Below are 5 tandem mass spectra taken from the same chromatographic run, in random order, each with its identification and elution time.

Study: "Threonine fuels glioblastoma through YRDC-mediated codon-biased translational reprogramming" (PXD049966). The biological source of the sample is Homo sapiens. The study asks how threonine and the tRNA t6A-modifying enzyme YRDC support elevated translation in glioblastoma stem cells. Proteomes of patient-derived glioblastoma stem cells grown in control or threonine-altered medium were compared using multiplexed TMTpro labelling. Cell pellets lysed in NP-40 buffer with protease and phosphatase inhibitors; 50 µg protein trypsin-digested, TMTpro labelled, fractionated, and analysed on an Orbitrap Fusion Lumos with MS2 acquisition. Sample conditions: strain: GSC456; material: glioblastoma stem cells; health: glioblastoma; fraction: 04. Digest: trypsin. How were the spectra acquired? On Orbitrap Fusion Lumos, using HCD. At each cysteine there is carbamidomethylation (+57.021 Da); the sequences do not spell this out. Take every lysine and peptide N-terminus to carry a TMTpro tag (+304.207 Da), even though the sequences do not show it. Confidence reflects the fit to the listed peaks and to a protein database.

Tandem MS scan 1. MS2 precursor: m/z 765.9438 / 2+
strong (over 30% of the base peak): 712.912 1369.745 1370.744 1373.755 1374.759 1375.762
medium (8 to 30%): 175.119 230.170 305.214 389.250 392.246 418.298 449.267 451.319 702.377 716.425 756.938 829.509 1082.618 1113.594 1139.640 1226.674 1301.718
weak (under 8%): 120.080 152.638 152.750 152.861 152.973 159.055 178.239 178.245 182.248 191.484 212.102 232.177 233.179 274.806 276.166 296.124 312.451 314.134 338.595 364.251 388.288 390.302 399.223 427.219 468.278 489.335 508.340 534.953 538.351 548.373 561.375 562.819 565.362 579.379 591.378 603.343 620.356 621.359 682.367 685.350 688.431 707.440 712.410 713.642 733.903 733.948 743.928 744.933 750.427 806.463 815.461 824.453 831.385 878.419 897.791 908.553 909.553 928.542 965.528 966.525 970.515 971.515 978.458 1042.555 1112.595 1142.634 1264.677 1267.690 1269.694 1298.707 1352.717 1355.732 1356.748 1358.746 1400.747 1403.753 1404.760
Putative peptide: SGPGLLPSEITR
Chance of being right: 0.99
Matched peaks:
| m/z | ion |
|---|---|
| 175.119 | y1 |
| 212.102 | internal-GPG |
| 276.166 | y2 |
| 296.124 | internal-PSE-H2O |
| 305.214 | intact tag |
| 314.134 | internal-PSE |
| 364.251 | a1 |
| 389.250 | y3 |
| 392.246 | b1 |
| 427.219 | internal-LPSE |
| 449.267 | b2 |
| 603.343 | b4 |
| 685.350 | y6-NH3 |
| 688.431 | a5 |
| 702.377 | y6 |
| 716.425 | b5 |
| 756.938 | parent-H2O 2+ |
| 815.461 | y7 |
| 829.509 | b6 |
| 908.553 | b7-H2O |
| 928.542 | y8 |
| 1082.618 | y10 |
| 1139.640 | y11 |
| 1142.634 | b9 |
RT (min): 77.4

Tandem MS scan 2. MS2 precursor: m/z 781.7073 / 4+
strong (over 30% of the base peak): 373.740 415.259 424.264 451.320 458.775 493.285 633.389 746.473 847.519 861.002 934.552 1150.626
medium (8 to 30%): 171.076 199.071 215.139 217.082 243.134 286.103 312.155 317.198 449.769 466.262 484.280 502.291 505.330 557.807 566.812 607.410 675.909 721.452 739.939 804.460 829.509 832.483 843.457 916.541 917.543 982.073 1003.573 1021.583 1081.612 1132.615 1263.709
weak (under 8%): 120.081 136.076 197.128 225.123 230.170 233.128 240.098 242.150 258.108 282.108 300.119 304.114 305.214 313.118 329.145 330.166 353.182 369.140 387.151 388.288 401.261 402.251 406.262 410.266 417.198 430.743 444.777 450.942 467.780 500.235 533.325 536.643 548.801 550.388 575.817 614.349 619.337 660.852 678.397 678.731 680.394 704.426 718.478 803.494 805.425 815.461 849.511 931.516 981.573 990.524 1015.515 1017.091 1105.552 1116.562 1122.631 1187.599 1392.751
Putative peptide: EIEELKQELIQAEIQNGVK
Chance of being right: 0.99
Matched peaks:
| m/z | ion |
|---|---|
| 305.214 | intact tag |
| 406.262 | a1 |
| 451.320 | y1 |
| 550.388 | y2 |
| 607.410 | y3 |
| 675.909 | b6 2+ |
| 704.426 | y4-NH3 |
| 721.452 | y4 |
| 739.939 | b7 2+ |
| 804.460 | b8 2+ |
| 805.425 | b4 |
| 832.483 | y5-NH3 |
| 849.511 | y5 |
| 861.002 | b9 2+ |
| 917.543 | b10 2+ |
| 981.573 | b11 2+ |
| 982.073 | b11 2+ isotope |
| 1017.091 | b12 2+ |
| 1081.612 | b13 2+ |
RT (min): 127.4

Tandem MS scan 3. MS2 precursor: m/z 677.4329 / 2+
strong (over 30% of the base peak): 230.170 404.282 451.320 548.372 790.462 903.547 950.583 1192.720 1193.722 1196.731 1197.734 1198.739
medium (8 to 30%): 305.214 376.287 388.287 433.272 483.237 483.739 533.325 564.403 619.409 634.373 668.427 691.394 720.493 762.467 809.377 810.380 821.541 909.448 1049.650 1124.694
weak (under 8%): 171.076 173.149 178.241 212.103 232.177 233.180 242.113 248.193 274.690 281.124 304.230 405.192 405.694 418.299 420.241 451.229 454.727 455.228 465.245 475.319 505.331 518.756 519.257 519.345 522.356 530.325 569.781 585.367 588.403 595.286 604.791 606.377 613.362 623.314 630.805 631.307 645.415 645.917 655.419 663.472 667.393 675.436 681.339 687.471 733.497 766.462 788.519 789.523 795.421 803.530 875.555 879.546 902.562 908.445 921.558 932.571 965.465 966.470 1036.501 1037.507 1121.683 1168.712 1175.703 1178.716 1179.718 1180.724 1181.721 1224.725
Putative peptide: VETGVLK
Chance of being right: 0.85
Matched peaks:
| m/z | ion |
|---|---|
| 305.214 | intact tag |
| 376.287 | a1 |
| 404.282 | b1 |
| 451.320 | y1 |
| 505.331 | a2 |
| 533.325 | b2 |
| 564.403 | y2 |
| 606.377 | a3 |
| 634.373 | b3 |
| 663.472 | y3 |
| 668.427 | parent-H2O 2+ |
| 691.394 | b4 |
| 720.493 | y4 |
| 762.467 | a5 |
| 790.462 | b5 |
| 803.530 | y5-H2O |
| 821.541 | y5 |
| 875.555 | a6 |
| 903.547 | b6 |
| 932.571 | y6-H2O |
| 950.583 | y6 |
Further peaks fit a co-eluting peptide: VAIVSEK [z=2] - b2 475.319, b3 588.403, y3 667.393, b4 687.471, y4 766.462, y5 879.546
RT (min): 66.8

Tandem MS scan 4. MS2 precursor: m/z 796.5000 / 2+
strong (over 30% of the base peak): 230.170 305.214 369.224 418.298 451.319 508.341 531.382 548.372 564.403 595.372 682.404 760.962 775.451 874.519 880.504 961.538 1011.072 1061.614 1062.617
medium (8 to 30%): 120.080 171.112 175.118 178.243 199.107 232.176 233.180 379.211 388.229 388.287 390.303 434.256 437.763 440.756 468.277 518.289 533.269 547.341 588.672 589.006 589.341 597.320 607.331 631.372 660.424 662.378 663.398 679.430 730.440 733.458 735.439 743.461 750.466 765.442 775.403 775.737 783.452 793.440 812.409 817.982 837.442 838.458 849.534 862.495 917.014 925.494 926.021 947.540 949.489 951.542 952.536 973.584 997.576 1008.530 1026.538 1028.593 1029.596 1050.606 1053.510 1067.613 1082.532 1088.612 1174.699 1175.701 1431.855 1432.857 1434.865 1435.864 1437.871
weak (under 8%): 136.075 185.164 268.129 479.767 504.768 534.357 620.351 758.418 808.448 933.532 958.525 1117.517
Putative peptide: IIPDVADLK
Chance of being right: 0.99
Matched peaks:
| m/z | ion |
|---|---|
| 305.214 | intact tag |
| 390.303 | a1 |
| 418.298 | b1 |
| 451.319 | y1 |
| 531.382 | b2 |
| 564.403 | y2 |
| 679.430 | y3 |
| 743.461 | b4 |
| 750.466 | y4 |
| 849.534 | y5 |
| 947.540 | y6-NH3 |
| 1028.593 | b7 |
| 1061.614 | y7 |
| 1174.699 | y8 |
| 1175.701 | y8 isotope |
Further peaks fit a co-eluting peptide: YETNLTFVGCVGM(+15.99)LDPPR [z=3] - y1 175.118, y3 369.224, b2 597.320, b4 812.409, b5 925.494, b6 1026.538, y10 1117.517
RT (min): 108.7

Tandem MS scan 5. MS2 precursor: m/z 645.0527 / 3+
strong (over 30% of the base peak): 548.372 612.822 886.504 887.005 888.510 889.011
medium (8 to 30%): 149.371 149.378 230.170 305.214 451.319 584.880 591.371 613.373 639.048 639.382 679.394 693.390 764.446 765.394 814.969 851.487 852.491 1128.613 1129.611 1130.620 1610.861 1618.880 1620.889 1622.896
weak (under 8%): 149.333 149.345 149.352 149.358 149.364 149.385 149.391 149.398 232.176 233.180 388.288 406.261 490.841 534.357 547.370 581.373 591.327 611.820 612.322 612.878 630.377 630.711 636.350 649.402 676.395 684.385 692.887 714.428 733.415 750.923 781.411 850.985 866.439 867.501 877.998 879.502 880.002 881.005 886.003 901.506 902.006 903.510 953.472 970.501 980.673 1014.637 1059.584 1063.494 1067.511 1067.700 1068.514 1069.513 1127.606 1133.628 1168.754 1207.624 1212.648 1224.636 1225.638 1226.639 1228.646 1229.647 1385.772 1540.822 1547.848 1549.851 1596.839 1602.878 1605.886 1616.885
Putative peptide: TTEETSKPK
Chance of being right: 0.99
Matched peaks:
| m/z | ion |
|---|---|
| 305.214 | intact tag |
| 406.261 | b1 |
| 451.319 | y1 |
| 490.841 | y3 2+ |
| 534.357 | y4 2+ |
| 548.372 | y2 |
| 584.880 | y5 2+ |
| 636.350 | b3 |
| 639.048 | parent-H2O 3+ |
| 639.382 | parent-H2O 3+ isotope |
| 649.402 | y6 2+ |
| 684.385 | b7-H2O 2+ |
| 693.390 | b7 2+ |
| 764.446 | y8 2+ |
| 765.394 | b4 |
| 866.439 | b5 |
| 953.472 | b6 |
| 980.673 | y3 |
| 1067.700 | y4 |
| 1168.754 | y5 |
| 1385.772 | b7 |
RT (min): 40.4